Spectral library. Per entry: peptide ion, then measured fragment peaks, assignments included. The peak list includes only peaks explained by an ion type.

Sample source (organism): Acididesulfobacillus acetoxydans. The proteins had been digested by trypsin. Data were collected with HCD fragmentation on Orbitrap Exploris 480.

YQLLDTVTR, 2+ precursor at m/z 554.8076
101.072	20	immonium Q
136.076	799	immonium Y
175.121	45	y(1)
201.124	20	internal-TV
242.153	27	internal-QL
259.141	24	y(2)-NH3
264.137	36	a(2)
275.104	115	b(2)-NH3
276.169	30	y(2)
292.131	517	b(2)
405.215	107	b(3)
464.268	112	y(8)-H2O++
476.285	237	y(4)
591.313	296	y(5)
704.398	439	y(6)
817.482	999	y(7)
928.517	175	y(8)-NH3
945.544	55	y(8)
Conf.: firm, 99%